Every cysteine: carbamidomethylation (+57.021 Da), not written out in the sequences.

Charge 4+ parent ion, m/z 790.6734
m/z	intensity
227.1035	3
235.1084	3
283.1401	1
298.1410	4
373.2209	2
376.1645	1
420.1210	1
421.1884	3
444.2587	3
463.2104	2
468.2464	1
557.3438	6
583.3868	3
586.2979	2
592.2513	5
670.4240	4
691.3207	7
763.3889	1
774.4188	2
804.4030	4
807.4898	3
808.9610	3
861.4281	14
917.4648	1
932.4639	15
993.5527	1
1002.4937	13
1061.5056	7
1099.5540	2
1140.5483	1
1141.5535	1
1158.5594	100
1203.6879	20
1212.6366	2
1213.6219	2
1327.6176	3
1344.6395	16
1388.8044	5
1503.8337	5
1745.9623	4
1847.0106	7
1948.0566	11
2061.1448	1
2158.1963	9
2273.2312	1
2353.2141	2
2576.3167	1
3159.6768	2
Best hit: KILEVSGCDPLTTELDGKPLADHLLAPTR (near certain)
Calculated mass: 3158.6645 Da; Bonds covered: 17 of 28; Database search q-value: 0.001; Source protein: Phosphoribosylformylglycinamidine cyclo-ligase (purM, A0ABD0BSN4)
Matched peaks: [(373.2209, "y(3)"), (420.1210, "SGCD internal"), (444.2587, "y(4)"), (557.3438, "y(5)"), (583.3868, "b(5)"), (670.4240, "b(6)"), (763.3889, "b(14)-18^2"), (807.4898, "y(7)"), (808.9610, "y(15)^2"), (993.5527, "y(9)"), (1002.4937, "b(9)"), (1099.5540, "b(10)"), (1203.6879, "y(11)"), (1212.6366, "b(11)"), (1388.8044, "y(13)"), (1503.8337, "y(14)"), (1745.9623, "y(16)"), (1847.0106, "y(17)"), (1948.0566, "y(18)"), (2061.1448, "y(19)"), (2158.1963, "y(20)"), (2273.2312, "y(21)"), (2353.2141, "b(22)"), (3159.6768, "p")]

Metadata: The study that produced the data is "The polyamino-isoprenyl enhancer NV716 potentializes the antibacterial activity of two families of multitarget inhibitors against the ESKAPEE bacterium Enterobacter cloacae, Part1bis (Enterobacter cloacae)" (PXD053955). Sample origin: Enterobacter cloacae. Recorded for this sample: strain: ATCC 23355; material: cell lysate; extract: streptavidin enrichment of click-labelled proteins. Digestion was done with trypsin. Instrument: Q Exactive Plus. These are deconvoluted peaks, so an ion of higher charge, the precursor included, can appear at its 1+ m/z.